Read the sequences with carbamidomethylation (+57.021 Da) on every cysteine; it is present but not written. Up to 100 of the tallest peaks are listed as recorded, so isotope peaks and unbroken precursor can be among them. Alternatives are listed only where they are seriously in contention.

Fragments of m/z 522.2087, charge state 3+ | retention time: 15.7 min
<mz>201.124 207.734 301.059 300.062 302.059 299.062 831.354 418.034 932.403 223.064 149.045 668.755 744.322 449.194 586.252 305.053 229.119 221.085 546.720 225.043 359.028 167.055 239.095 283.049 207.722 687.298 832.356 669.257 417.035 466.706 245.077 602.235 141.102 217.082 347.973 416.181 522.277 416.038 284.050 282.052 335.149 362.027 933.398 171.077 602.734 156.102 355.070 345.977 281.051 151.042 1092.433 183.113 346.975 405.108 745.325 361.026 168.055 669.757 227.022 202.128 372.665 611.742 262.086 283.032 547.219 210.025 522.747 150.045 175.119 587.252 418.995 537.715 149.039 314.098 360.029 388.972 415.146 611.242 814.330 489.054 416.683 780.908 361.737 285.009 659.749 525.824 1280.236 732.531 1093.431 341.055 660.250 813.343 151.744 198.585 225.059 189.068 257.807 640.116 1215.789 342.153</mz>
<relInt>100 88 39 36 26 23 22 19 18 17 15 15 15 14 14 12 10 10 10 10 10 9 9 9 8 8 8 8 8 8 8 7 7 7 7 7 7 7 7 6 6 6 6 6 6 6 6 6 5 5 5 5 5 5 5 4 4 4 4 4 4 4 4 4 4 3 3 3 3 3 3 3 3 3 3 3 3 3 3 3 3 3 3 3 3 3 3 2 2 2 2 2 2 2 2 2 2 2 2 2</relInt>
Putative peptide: DIDECTSGTHNCR
Reliability: 0.99
Mods: only the fixed ones
Chemical formula: C58H93N21O26S2
Theoretical neutral mass: 1563.6042 Da
Mass error: +0.0 ppm
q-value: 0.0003
Neutral mass: 1563.604 Da
Explained peaks: 175.119 (y1); 201.124 (a2); 202.128 (a2 13C); 229.119 (b2); 335.149 (y2); 372.665 (y6^2); 405.108 (int(DEC)); 416.181 (y7^2); 416.683 (y7^2 13C); 449.194 (y3); 466.706 (y8^2); 537.715 (y9-H2O^2); 546.720 (y9^2); 547.219 (y9^2 13C); 586.252 (y4); 587.252 (y4 13C); 602.235 (y10-H2O^2); 602.734 (y10-H2O^2 13C); 611.242 (y10^2); 611.742 (y10^2 13C); 659.749 (y11-H2O^2); 660.250 (y11-H2O^2 13C); 668.755 (y11^2); 669.257 (y11^2 13C); 669.757 (y11^2 13C2); 687.298 (y5); 744.322 (y6); 745.325 (y6 13C); 813.343 (y7-H2O); 814.330 (y7-NH3); 831.354 (y7); 832.356 (y7 13C); 932.403 (y8); 933.398 (y8 13C); 1092.433 (y9); 1093.431 (y9 13C)

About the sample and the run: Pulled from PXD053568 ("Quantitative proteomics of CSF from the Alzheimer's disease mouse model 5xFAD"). The sample was sourced from Mus musculus. Recorded for this sample: material: cerebrospinal fluid. The peptides come from proteins digested with trypsin. Recorded with HCD fragmentation (instrument: Q Exactive HF).